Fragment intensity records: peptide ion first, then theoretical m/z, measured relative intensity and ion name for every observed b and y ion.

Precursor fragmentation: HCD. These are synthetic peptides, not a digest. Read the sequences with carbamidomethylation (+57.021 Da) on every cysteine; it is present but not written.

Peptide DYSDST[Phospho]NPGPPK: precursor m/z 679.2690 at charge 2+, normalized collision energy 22
147.113	4	y1
244.166	9	y2
279.098	59	b2
341.218	46	y3
366.130	23	b3
398.240	5	y4
481.157	13	b4
495.293	56	y5
540.224	68	y10 2+
568.189	6	b5
609.336	11	y6
790.349	12	y7
863.245	10	b7
877.382	28	y8
992.408	35	y9
1017.320	13	b9
1079.441	100	y10

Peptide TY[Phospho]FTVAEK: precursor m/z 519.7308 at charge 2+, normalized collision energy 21
147.113	16	y1
276.155	10	y2
345.085	81	b2
347.193	23	y3
446.261	11	y4
492.153	12	b3
547.309	18	y5
593.201	10	b4
692.269	5	b5
694.377	100	y6
763.306	5	b6
892.349	4	b7
937.407	19	y7

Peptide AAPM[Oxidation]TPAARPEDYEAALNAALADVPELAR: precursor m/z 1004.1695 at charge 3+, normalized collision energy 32
143.081	3	b2
175.119	10	y1
240.134	3	b3
246.156	5	y2
359.240	9	y3
387.170	3	b4
488.217	6	b5
488.283	2	y4
585.336	68	y5
656.307	2	b7
684.404	90	y6
727.344	4	b8
758.840	57	b14 2+
794.359	22	b15 2+
799.431	62	y7
829.878	19	b16 2+
870.468	100	y8
883.445	5	b9
886.420	6	b17 2+
943.441	12	b18 2+
951.484	1	y18 2+
978.960	19	b19 2+
983.552	76	y9
1014.478	2	b20 2+
1054.589	68	y10
1064.531	2	y20 2+
1109.541	1	b11
1125.626	31	y11
1142.582	1	y21 2+
1224.568	4	b12
1239.669	42	y12
1262.146	13	y24 2+
1312.669	4	y25 2+
1352.753	10	y13
1423.790	5	y14
1494.828	2	y15
1516.674	10	b14
1587.711	5	b15
1658.748	5	b16
1771.832	3	b17

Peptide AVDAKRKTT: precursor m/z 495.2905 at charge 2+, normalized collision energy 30
120.066	22	y1
171.113	34	b2
221.113	10	y2
286.140	25	b3
349.208	6	y3
352.724	42	y6 2+
385.238	20	b7 2+
410.238	84	y7 2+
435.761	35	b8 2+
459.772	28	y8 2+
505.309	12	y4
633.404	18	y5
704.441	26	y6
769.468	9	b7
819.468	100	y7